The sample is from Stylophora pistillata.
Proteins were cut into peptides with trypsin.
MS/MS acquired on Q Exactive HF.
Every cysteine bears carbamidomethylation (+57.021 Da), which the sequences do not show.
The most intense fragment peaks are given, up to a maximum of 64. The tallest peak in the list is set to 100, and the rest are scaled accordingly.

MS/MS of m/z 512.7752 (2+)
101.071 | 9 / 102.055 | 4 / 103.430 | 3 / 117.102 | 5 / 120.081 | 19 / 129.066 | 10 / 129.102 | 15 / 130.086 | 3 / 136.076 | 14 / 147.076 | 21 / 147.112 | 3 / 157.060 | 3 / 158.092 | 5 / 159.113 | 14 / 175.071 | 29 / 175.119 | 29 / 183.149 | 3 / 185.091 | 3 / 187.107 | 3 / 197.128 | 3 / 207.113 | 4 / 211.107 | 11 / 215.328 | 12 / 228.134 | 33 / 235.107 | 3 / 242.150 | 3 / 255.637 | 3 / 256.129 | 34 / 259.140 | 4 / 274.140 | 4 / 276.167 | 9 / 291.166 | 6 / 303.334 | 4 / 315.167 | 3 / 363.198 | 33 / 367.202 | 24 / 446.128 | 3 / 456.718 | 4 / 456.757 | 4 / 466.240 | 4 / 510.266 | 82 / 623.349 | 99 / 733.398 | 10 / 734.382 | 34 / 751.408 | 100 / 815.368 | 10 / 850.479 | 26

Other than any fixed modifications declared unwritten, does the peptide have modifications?
No, none to report.

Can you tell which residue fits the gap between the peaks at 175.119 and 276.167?
The gap is 101.048, which matches threonine (T), residue mass 101.048.

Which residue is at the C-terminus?
Arginine (R)

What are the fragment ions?
Imm-Q at 101.071, Imm-F at 120.081, a(2) at 147.076, b(2)-H2O at 157.060, y(1)-NH3 at 158.092, internal-SV-CO at 159.113, b(2) at 175.071, y(1) at 175.119, internal-SV at 187.107, internal-FS-CO at 207.113, internal-VQ at 228.134, internal-FS at 235.107, internal-QL at 242.150, y(4)^2+ at 255.637, b(3)-H2O at 256.129, y(2)-NH3 at 259.140, b(3) at 274.140, y(2) at 276.167, internal-SVQ at 315.167, y(3) at 363.198, y(6)-H2O^2+ at 367.202, y(4) at 510.266, y(5) at 623.349, y(6)-H2O at 733.398, y(6)-NH3 at 734.382, y(6) at 751.408, y(7) at 850.479

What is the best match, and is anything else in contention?
SSVQLFSTR, probability 0.99

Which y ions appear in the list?
y1, y2, y3, y4, y5, y6 and y7.